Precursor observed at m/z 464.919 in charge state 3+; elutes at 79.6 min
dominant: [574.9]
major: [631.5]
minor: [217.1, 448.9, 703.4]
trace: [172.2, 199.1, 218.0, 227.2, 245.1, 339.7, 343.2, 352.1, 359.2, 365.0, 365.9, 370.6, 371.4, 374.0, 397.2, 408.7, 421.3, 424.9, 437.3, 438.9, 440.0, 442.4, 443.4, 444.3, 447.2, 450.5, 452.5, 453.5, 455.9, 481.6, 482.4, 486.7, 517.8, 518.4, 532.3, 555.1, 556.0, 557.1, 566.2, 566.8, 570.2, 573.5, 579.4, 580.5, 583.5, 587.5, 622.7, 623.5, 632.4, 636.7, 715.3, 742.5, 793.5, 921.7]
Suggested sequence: MLNIQDVSHLSK[+8.0142] (99%)
Bonds covered: 6 of 11 | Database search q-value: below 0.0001 | Protein: Uncharacterized protein (NWMN_0777, A0A0H3K6W8) | Species: Staphylococcus aureus | Measured neutral mass: 1391.735 Da | Residues whose order the peaks leave open: I4-Q5, S8-K12
What each peak is:
574.9: y10 2+
631.5: y11 2+
217.1: a2
452.5: y8-H2O 2+
517.8: y9 2+
245.1: b2
579.4: y5
359.2: b3
715.3: b6
793.5: y7

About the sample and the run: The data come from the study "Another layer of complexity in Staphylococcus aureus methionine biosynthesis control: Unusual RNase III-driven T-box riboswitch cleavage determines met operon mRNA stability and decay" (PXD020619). Taxonomy: Staphylococcus aureus subsp. aureus str. Newman. Proteins were cut into peptides with trypsin. Fragmentation: CID. Expect fragment mass errors of up to 0.5 m/z.